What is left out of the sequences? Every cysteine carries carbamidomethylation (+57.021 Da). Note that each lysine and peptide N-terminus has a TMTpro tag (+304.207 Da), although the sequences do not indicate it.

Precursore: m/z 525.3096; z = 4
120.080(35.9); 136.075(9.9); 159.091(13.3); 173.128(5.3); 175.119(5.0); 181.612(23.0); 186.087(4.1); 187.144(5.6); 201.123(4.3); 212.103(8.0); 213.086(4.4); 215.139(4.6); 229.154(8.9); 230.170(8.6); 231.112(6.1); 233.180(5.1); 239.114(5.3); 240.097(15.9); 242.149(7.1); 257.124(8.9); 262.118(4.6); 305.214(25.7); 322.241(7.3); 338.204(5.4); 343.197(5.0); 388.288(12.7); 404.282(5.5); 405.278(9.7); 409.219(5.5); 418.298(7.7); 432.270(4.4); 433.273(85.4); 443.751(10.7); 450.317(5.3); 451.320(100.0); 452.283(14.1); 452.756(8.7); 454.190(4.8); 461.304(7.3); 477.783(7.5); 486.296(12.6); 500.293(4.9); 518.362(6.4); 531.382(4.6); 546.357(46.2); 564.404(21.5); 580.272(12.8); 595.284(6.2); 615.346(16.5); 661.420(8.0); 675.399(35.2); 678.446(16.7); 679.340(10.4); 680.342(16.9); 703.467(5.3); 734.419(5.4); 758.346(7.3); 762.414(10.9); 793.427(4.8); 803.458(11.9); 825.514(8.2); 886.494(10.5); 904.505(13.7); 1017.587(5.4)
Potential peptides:
* QLEQTLQQFNIK, probability 0.99
Mass error: +0.6 ppm; Explained intensity: 57%; Bonds covered: 10 of 11; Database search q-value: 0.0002; Organism: Homo sapiens; Precursor neutral mass: 2097.209 Da
What each peak is: {"imm F": 120.080, "int(TL-CO)": 187.144, "int(TL)": 215.139, "int(LQ)": 242.149, "int(QQ)": 257.124, "int(FN)": 262.118, "tag ion": 305.214, "int(QTL)": 343.197, "a1": 405.278, "b1": 433.273, "y1": 451.320, "a2": 518.362, "b2": 546.357, "y2": 564.404, "y3-NH3": 661.420, "b3": 675.399, "y3": 678.446, "b4": 803.458, "y4": 825.514, "b5-H2O": 886.494, "b5": 904.505, "b6": 1017.587}

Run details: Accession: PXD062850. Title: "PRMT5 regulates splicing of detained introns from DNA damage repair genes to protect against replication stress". The specimen is from Homo sapiens. The sample: material: Merkel cell carcinoma cells. Protease: trypsin. The instrument in this experiment was Orbitrap Eclipse; ions were fragmented by HCD.